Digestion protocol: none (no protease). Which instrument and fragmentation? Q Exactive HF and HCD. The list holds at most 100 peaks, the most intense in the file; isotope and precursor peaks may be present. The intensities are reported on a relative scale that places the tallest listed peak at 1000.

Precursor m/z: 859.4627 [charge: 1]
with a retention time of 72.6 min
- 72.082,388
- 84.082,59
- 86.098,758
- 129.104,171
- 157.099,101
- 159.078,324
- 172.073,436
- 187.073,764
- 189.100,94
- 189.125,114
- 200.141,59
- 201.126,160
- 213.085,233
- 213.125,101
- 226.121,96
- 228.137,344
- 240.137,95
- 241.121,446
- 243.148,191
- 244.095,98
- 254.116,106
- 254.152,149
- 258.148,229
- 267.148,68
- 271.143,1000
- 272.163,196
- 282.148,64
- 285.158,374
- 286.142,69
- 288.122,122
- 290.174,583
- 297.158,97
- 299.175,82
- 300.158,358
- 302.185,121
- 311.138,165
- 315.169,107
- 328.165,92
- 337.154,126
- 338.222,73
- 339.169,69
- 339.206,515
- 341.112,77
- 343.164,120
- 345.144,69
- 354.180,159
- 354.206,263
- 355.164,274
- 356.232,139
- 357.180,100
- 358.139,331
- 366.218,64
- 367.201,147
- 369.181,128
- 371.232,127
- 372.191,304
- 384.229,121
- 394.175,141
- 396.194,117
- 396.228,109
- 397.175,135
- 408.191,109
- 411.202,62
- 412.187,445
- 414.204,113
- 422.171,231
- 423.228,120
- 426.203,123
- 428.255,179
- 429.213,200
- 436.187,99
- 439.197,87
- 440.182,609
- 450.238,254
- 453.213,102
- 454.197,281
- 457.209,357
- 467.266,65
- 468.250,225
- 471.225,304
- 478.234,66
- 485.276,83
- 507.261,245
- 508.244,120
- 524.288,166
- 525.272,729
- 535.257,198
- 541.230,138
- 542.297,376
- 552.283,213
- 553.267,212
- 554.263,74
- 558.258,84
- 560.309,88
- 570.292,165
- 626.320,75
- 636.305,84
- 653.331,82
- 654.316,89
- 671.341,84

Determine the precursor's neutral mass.
858.455 Da, from (m/z − 1.00728) × 1.

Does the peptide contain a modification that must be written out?
Nope.

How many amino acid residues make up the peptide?
Residues: 9.

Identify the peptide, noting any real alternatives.
GEINGVTGL
Est. probability: 0.99

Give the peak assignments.
immonium V at 72.08; immonium L/I at 86.10; a2 at 159.08; b2 at 187.07; y2 at 189.13; GVT-H2O internal at 240.14; GVT internal at 258.15; NGV internal at 271.14; a3 at 272.16; ING internal at 285.16; y3 at 290.17; b3 at 300.16; GVTG internal at 315.17; EIN-H2O internal at 339.17; EIN internal at 357.18; y4-H2O at 371.23; NGVT internal at 372.19; INGV internal at 384.23; b4-H2O at 396.19; b4-NH3 at 397.18; b4 at 414.20; y5-H2O at 428.26; b5-H2O at 453.21; b5-NH3 at 454.20; b5 at 471.23; y6-H2O at 542.30; b6-H2O at 552.28; b6-NH3 at 553.27; b6-NH3 13C at 554.26; y6 at 560.31; b6 at 570.29; b7-H2O at 653.33; b7-NH3 at 654.32; b7 at 671.34

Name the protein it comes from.
Intersectin-2 (ITSN2, Q9NZM3), residues 1167 to 1175.

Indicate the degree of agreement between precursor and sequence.
Error in ppm: +12.5 (calculated m/z 859.4520).

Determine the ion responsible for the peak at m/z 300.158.
The ion b3 accounts for m/z 300.158: the first 3 residues (GEI), charge 1+.

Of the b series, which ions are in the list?
b2, b3, b4, b5, b6 and b7.